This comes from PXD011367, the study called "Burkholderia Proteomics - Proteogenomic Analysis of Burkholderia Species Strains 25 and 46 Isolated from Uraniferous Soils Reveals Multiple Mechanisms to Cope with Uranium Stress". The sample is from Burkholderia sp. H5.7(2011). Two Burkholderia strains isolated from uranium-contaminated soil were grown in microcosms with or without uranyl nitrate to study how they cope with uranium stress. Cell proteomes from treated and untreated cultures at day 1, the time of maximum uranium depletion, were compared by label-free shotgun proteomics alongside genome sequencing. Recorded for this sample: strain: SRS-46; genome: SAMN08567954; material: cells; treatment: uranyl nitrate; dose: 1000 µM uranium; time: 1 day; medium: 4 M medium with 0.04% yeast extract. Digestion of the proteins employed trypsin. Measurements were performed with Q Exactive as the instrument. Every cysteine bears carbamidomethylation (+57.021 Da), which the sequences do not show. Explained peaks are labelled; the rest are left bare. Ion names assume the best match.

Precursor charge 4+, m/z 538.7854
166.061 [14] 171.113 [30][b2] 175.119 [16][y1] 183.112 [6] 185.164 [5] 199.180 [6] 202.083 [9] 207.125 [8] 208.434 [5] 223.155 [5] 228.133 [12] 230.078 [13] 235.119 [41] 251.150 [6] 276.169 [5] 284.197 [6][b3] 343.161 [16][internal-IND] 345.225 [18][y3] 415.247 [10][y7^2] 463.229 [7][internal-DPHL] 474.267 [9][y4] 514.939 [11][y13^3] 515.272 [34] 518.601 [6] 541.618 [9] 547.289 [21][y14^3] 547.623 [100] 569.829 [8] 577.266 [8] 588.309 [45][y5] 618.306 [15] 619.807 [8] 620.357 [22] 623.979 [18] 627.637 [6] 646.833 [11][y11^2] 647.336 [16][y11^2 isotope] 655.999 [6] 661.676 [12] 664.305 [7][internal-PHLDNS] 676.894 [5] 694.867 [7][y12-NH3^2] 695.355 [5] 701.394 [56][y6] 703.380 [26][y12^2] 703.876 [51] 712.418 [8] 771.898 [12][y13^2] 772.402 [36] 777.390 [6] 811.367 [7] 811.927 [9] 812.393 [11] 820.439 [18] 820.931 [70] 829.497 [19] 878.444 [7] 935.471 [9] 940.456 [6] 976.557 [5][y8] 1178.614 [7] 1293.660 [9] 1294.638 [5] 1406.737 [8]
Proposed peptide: GLINDPHLDNSFKINEGLR
Posterior probability: 99%
Calculated mass: 2151.1073 Da
Mass error: +2.4 ppm
Matched intensity: 33%
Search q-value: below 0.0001
Neutral mass: 2151.112 Da